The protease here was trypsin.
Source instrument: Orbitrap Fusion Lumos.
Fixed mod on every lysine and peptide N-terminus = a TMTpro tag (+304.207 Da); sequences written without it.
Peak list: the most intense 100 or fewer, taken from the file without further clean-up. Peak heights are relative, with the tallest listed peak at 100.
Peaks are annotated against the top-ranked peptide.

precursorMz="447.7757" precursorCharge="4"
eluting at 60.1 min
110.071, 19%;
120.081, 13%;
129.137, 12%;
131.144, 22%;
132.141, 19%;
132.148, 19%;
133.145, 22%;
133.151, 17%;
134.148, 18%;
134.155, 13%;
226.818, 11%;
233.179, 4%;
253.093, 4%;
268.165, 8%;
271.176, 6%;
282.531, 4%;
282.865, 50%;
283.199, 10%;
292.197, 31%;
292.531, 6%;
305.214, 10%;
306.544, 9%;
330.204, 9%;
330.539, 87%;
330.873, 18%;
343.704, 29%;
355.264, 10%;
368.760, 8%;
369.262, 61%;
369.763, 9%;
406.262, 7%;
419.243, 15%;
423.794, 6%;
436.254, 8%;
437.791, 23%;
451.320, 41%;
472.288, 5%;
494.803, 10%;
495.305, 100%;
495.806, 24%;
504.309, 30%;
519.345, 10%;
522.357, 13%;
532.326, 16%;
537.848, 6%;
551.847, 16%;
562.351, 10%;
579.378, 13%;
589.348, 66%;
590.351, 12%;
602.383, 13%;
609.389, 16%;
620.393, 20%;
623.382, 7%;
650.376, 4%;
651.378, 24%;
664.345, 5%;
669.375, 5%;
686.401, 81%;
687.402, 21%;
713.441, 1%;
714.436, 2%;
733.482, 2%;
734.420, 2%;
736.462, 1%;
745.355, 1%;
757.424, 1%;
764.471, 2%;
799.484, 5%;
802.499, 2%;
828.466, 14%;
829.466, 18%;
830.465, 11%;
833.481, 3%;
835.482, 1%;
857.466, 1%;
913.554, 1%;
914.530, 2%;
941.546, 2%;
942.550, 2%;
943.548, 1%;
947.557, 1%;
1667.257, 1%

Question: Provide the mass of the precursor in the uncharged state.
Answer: Neutral mass: 1787.074 Da; formula: (m/z − 1.00728) × 4.

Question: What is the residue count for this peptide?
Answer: A total of 10 residues.

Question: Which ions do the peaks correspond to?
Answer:
m/z 495.305: b3++
m/z 330.539: b3+++
m/z 686.401: y6+
m/z 589.348: y5+
m/z 369.262: b1++
m/z 292.197: b2+++
m/z 343.704: y6++
m/z 495.806: b3++ isotope
m/z 437.791: b2++
m/z 131.144: reporter ion
m/z 133.145: reporter ion
m/z 687.402: y6+ isotope
m/z 132.141: reporter ion
m/z 132.148: reporter ion
m/z 110.071: immonium H
m/z 134.148: reporter ion
m/z 330.873: b3+++ isotope
m/z 133.151: reporter ion
m/z 551.847: b4++
m/z 532.326: y4+
m/z 419.243: y3+
m/z 134.155: reporter ion
m/z 590.351: y5+ isotope
m/z 129.137: reporter ion
m/z 305.214: intact tag
m/z 369.763: b1++ isotope
m/z 268.165: internal LPG
m/z 271.176: y2-NH3+
m/z 292.531: b2+++ isotope
m/z 669.375: y6-NH3+
m/z 799.484: y7+
m/z 253.093: internal HD

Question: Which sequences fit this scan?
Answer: KHDLPGLMLR
Probability correct: 99%

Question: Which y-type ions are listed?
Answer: y3, y4, y5, y6 and y7.